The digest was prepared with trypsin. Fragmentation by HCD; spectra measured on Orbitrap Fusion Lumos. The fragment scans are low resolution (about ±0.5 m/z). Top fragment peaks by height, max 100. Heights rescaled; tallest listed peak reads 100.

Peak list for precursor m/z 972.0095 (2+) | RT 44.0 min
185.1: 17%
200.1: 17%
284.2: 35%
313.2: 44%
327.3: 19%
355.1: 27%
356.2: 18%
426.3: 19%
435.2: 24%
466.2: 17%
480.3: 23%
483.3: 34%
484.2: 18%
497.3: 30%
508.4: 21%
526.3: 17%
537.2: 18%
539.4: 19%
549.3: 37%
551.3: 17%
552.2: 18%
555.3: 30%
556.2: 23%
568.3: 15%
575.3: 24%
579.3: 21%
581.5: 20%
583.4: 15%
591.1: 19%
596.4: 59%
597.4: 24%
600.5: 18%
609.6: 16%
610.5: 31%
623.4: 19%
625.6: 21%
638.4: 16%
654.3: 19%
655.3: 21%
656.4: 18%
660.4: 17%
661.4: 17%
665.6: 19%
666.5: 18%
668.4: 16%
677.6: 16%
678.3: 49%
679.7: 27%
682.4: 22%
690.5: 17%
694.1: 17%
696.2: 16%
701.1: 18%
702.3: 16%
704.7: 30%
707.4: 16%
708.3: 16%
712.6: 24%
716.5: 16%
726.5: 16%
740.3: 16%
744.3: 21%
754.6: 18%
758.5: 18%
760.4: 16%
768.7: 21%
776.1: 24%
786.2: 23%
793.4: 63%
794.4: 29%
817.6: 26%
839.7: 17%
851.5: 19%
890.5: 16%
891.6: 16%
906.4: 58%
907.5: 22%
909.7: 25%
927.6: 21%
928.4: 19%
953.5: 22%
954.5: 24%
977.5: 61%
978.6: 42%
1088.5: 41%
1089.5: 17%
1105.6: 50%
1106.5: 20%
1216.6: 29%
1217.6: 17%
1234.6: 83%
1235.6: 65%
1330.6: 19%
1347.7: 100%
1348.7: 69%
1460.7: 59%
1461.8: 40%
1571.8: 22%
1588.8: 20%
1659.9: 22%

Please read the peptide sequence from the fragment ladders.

The neutral mass of the precursor (m/z 972.0095, 2+) is 1942.004 Da.

y ions, from the C-terminus, starting at water plus a proton (19.018):
y(n) 435.2: +416.2 = a gap (residues unknown)
y(n) 549.3: +114.1 = N
y(n) 678.3: +129.0 = E
y(n) 793.4: +115.1 = D
y(n) 906.4: +113.0 = L/I
y(n) 977.5: +71.1 = A
y(n) 1105.6: +128.1 = K/Q
y(n) 1234.6: +129.0 = E
y(n) 1347.7: +113.1 = L/I
y(n) 1460.7: +113.0 = L/I
y(n) 1588.8: +128.1 = K/Q
y(n) 1659.9: +71.1 = A
The whole peptide (MH+) lies 283.1 above the last y ion, matching a gap consistent with P + W

The b series goes from the N-terminus, and its starting value is a proton (1.007):
b(n) 284.2: +283.2 = a gap consistent with P + W
b(n) 355.1: +70.9 = A
b(n) 483.3: +128.2 = K/Q
b(n) 596.4: +113.1 = L/I

Sequence with mass gaps: [gap 283.2]A(K/Q)LLE(K/Q)ALDEN[gap 416.2]. L = Leu or Ile.

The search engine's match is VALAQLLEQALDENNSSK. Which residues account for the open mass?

283.2: VAL, 283.190 by calculation
416.2: NSSK, 416.202 by calculation
Calculated mass 1942.001 Da; observed 1942.004 Da.

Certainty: 99%
Peak identities:
284.2,b3
327.3,a4
355.1,b4
435.2,y4
466.2,b5-17
483.3,b5
549.3,y5
579.3,b6-17
596.4,b6
597.4,b6 13C
678.3,y6
793.4,y7
794.4,y7 13C
906.4,y8
907.5,y8 13C
977.5,y9
978.6,y9 13C
1088.5,y10-17
1089.5,y10-17 13C
1105.6,y10
1106.5,y10 13C
1216.6,y11-18
1217.6,y11-18 13C
1234.6,y11
1235.6,y11 13C
1330.6,y12-17
1347.7,y12
1348.7,y12 13C
1460.7,y13
1461.8,y13 13C
1571.8,y14-17
1588.8,y14
1659.9,y15